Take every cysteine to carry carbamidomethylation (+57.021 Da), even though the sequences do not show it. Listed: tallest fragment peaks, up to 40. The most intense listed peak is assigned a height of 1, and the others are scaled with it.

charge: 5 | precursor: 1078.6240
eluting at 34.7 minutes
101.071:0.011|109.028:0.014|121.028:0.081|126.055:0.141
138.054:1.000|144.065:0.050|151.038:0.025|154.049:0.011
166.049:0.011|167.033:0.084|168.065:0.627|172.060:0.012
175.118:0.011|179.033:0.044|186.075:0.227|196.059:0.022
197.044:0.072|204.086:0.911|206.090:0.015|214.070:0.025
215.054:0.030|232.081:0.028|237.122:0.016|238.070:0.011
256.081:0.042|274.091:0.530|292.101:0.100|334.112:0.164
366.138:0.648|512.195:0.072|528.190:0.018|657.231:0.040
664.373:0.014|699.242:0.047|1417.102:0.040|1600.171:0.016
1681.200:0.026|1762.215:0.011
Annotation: nothing assigned
ID: unidentified
Precursor neutral mass: 5388.084 Da

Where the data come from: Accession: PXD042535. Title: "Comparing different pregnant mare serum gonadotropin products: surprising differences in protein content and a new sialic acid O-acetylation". Origin (species): Equus caballus. Protease for the digest: trypsin. The mass spectrometer was Q Exactive.